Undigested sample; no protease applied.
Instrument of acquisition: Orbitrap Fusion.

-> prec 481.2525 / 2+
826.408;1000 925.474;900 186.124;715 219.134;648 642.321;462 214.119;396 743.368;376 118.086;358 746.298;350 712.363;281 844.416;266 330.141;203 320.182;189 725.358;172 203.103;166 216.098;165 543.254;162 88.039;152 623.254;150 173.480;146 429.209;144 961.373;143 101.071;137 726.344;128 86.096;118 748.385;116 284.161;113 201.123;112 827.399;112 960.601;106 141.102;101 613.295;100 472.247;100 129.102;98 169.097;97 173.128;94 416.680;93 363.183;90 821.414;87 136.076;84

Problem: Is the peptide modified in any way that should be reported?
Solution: No, none.

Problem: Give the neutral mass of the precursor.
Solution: 960.490 Da. Working: subtract the proton mass 1.00728 from the m/z, then multiply by 2.

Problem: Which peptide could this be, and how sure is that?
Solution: NVNSQVTTV
Confidence in the match: 99%
Other contenders: none

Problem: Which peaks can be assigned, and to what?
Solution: 826.408 [b8-18], 186.124 [a2], 219.134 [y2], 642.321 [b6], 214.119 [b2], 743.368 [b7], 118.086 [y1], 844.416 [b8], 330.141 [internal NSQ], 320.182 [y3], 725.358 [b7-18], 203.103 [internal TT], 216.098 [internal SQ], 543.254 [b5], 429.209 [internal VNSQ], 101.071 [Q immonium], 726.344 [b7-17], 748.385 [y7], 201.123 [y2-18], 472.247 [precursor-18^2+]

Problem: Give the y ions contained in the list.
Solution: y1, y2, y3 and y7.

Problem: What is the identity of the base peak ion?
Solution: The peak at m/z 826.408 belongs to b8-18, i.e. the first 8 residues (NVNSQVTT), charge 1+ after loss of water.

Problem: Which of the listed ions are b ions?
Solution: b2, b5, b6, b7 and b8.